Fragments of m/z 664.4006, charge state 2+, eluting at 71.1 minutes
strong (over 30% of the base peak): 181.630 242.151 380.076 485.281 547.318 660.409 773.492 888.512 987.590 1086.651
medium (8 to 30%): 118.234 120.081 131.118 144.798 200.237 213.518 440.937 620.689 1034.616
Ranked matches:
1. LQVVDLIGTTLR [0.99]
PTMs: none
Chemical formula: C59H106N16O18
Error: -0.3 ppm
Share of listed intensity explained: 59%
Backbone bonds with an ion: 6 of 11
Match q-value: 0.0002
Neutral mass: 1326.787 Da
Order taken from the database: L1-Q2, G8-R12
Peak annotations:
b2 242.151
y9-H2O 2+ 485.281
y5 547.318
y6 660.409
y7 773.492
y8 888.512
y9 987.590
y10 1086.651

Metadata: organism=Arabidopsis thaliana. For digestion, trypsin was used. Instrument: Orbitrap Eclipse (fragmentation by HCD).